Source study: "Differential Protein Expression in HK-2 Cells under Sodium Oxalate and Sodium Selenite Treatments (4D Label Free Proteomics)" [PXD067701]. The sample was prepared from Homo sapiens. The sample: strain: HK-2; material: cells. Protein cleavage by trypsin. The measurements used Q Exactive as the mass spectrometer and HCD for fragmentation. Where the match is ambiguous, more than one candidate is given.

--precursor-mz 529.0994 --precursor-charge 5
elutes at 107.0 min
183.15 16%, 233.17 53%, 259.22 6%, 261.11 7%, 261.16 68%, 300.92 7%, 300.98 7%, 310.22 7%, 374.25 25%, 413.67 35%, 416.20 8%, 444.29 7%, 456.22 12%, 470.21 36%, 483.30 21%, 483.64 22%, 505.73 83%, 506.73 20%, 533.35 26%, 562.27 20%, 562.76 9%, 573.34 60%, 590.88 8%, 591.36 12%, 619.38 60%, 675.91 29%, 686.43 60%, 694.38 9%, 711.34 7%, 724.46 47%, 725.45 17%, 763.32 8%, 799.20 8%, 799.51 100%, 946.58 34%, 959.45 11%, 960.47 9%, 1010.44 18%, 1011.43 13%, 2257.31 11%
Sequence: DRHC(+57.02)AADLALAPLGDAQLVLLRPR
Confidence: good, 90%
Modified residues: carbamidomethylation on C4 | Chemical formula: C114H193N37O33S | Explained intensity: 37% | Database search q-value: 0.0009 | Residues whose order the peaks leave open: D1-D7, G14-D15, A16-R24
Fragment matches:
y9²⁺: 533.35
y11²⁺: 619.38
y12²⁺: 675.91
y13²⁺: 724.46
y13³⁺: 483.30
b7²⁺: 413.67
b8²⁺: 470.21
b9: 1010.44
b9²⁺: 505.73
b10²⁺: 562.27